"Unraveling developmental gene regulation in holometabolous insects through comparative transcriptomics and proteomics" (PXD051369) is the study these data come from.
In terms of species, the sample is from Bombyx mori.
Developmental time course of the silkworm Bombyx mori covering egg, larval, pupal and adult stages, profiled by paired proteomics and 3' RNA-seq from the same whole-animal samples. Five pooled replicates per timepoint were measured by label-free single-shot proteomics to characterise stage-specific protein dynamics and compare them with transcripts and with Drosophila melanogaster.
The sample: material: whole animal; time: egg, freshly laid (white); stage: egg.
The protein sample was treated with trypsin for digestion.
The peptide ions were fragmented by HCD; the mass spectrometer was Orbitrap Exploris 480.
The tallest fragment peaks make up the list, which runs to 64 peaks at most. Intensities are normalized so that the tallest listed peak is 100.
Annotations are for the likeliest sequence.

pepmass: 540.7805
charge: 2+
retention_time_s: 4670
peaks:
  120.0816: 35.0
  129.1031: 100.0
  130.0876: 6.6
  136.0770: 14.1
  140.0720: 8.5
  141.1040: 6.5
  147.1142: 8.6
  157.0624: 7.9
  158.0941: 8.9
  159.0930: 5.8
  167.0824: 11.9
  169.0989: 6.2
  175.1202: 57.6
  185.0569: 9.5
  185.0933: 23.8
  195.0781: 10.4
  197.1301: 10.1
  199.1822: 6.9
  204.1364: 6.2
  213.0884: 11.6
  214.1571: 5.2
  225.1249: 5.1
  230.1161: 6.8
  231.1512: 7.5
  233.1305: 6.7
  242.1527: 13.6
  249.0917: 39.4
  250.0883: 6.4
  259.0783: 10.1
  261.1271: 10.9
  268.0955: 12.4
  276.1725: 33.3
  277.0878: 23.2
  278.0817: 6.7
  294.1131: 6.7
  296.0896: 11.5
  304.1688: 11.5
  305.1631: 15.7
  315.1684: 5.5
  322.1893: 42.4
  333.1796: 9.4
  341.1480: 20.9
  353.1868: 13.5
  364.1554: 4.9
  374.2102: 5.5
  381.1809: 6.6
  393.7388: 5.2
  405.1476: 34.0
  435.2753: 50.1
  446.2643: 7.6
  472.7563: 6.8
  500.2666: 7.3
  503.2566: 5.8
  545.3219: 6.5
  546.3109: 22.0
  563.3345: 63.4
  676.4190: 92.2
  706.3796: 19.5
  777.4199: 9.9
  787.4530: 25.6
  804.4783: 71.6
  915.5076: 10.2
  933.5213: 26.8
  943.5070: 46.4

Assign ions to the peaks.
y1 +R (175.1202); y2 +F (322.1893); y3 +L (435.2753); y4 +Q (563.3345); y5 +L (676.4190); y6 +Q (804.4783); y7 +E (933.5213); b2 +M(+15.99)E (277.0878); b3 +Q (405.1476); y1-NH3 (158.0941); y2-NH3 (305.1631); y4-H2O (545.3219); y4-NH3 (546.3109); y6-NH3 (787.4530); y7-H2O (915.5076); b2-CH4SO (213.0884); b2-H2O (259.0783); b3-CH4SO (341.1480); a2 (249.0917); int(QL-CO) (214.1571); int(QL) (242.1527); immonium F (120.0816)

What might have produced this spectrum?
M(+15.99)EQLQLFR (prob. 99%)

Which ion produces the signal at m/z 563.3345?
Identity of m/z 563.3345: y4 - the last 4 residues (QLFR), charge 1+.